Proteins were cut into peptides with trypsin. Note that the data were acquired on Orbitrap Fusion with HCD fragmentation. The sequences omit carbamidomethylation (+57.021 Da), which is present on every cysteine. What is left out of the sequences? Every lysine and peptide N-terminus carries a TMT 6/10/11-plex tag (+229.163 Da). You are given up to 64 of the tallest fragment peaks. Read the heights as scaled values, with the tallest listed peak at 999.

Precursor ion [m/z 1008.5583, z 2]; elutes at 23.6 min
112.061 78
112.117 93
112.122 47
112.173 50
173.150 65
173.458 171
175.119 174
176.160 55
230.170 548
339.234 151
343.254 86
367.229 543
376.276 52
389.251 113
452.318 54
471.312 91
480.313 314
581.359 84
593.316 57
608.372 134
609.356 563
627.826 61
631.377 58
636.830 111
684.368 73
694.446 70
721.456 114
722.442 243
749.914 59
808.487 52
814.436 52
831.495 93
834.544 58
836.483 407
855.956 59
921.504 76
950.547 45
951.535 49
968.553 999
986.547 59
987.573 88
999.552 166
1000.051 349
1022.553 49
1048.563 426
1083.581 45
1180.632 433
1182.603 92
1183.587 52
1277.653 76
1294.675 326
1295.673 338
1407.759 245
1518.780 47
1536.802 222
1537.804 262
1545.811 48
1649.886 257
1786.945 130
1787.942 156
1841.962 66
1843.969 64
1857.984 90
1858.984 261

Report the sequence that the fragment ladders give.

For precursor m/z 1008.5583 and charge 2+: neutral mass 2015.102 Da.

Stepping through the y ions from the C-terminus, beginning from water plus a proton (19.018):
y1 175.119: +156.101 = R
y3 389.251: +214.132 = a gap that may be L/I + T (this step gives no order)
y5 631.377: +242.126 = a gap that may be E + L/I (this step gives no order)
y7 831.495: +200.118 = a gap that may be L/I + S, or T + V (this step gives no order)
y8 968.553: +137.058 = H
y9 1083.581: +115.028 = D
y10 1180.632: +97.051 = P
y11 1294.675: +114.043 = N
y12 1407.759: +113.084 = L/I
y13 1536.802: +129.043 = E
y14 1649.886: +113.084 = L/I
Subtract the last y ion from the whole peptide (MH+): 366.22 = H with the terminal +229.16

Stepping through the b ions from the N-terminus, beginning from a proton (1.007):
b1 367.229: +366.222 = H with the terminal +229.16
b2 480.313: +113.084 = L/I
b3 609.356: +129.043 = E
b4 722.442: +113.086 = L/I
b5 836.483: +114.041 = N
b7 1048.563: +212.080 = a gap that may be D + P (this step gives no order)

Result: HLELNPDH[gap 200.118][gap 242.126][gap 214.132]R, incomplete where a mass is shown. Mass does not tell L from I, so L stands for either.

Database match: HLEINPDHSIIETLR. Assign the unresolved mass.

200.118: SI, 200.116 by calculation
242.126: IE, 242.127 by calculation
214.132: TL, 214.132 by calculation
Total: 2015.100 Da calculated, 2015.102 Da from the precursor.

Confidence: very strong
Peak identities:
y1 175.119
intact tag 230.170
a1 339.234
b1 367.229
y3 389.251
a2 452.318
b2 480.313
a3 581.359
b8^2 593.316
b3 609.356
b9-H2O^2 627.826
y5 631.377
b9^2 636.830
b10-H2O^2 684.368
a4 694.446
b4 722.442
b11^2 749.914
a5 808.487
b12^2 814.436
y7 831.495
b5 836.483
b13-H2O^2 855.956
b14^2 921.504
y8-H2O 950.547
y8-NH3 951.535
y8 968.553
parent-H2O^2 999.552
parent-NH3^2 1000.051
b7 1048.563
y9 1083.581
y10 1180.632
y11-NH3 1277.653
y11 1294.675
y11 M+1 1295.673
y12 1407.759
y13-H2O 1518.780
y13 1536.802
y13 M+1 1537.804
y14 1649.886